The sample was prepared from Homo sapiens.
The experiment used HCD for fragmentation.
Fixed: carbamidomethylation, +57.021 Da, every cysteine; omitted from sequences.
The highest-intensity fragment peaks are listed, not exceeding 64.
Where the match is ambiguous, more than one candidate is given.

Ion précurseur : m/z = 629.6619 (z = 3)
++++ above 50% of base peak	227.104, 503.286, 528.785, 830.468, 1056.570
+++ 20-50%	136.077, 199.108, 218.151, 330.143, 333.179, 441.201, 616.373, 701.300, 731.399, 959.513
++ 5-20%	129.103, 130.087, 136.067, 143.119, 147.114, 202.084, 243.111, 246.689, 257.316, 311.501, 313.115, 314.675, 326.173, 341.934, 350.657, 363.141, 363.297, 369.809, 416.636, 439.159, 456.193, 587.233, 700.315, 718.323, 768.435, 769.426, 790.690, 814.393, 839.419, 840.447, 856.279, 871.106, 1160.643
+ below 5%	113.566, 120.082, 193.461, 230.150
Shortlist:
- SNQMLSGIPEVDLGIDAK (0.99)
PTMs: none | Theoretical neutral mass: 1885.9455 Da | Error: +9.7 ppm | Bond coverage: 12 of 17 | Protein match: Splicing factor C9orf78 (C9orf78, Q9NZ63) | Residues whose order the peaks leave open: S1-N2, M4-G7, G14-I15
Fragment matches: y1-H2O 129.103, y1-NH3 130.087, y1 147.114, int. PE-CO 199.108, b2 202.084, y2 218.151, int. PE 227.104, int. NQ 243.111, b3-NH3 313.115, int. PEV 326.173, b3 330.143, y3 333.179, int. PEVD 441.201, y5 503.286, y10(2+) 528.785, y6 616.373, b7-H2O 700.315, b7-NH3 701.300, b7 718.323, y7 731.399, y8 830.468, y9 959.513, y10 1056.570